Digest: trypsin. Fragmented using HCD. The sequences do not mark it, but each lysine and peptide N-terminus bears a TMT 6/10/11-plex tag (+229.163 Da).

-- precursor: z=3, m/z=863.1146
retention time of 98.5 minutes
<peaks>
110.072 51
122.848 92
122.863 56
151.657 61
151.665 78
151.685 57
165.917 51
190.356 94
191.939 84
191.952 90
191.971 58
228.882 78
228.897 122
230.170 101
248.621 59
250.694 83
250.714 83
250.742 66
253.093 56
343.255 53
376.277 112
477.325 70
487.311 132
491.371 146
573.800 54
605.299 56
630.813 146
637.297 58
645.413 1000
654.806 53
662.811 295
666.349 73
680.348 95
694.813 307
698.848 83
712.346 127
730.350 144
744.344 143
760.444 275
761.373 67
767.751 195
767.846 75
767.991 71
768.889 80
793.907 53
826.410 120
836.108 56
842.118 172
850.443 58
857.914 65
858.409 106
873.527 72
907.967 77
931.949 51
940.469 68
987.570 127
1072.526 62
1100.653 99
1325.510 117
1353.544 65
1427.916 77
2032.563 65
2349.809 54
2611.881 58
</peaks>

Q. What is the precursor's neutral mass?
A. Applying (m/z − 1.00728) × 3 yields 2586.322 Da.

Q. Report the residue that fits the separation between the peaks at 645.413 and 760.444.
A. With a residue mass of 115.027, aspartate (D) matches the gap of 115.031.

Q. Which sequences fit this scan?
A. LGANM(ox)QM(ox)EHDVLNIDPATK (99%)

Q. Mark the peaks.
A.
ion	m/z
imm. H	110.072
tag ion	230.170
b1	343.255
y1	376.277
y2	477.325
b9 2+	637.297
y4	645.413
b10 2+	694.813
b11 2+	744.344
y5	760.444
b13 2+	857.914
b13 2+ 13C	858.409
y6	873.527
y7	987.570
b8-CH4SO	1072.526
y8	1100.653

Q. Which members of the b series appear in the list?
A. b1, b9, b10, b11 and b13.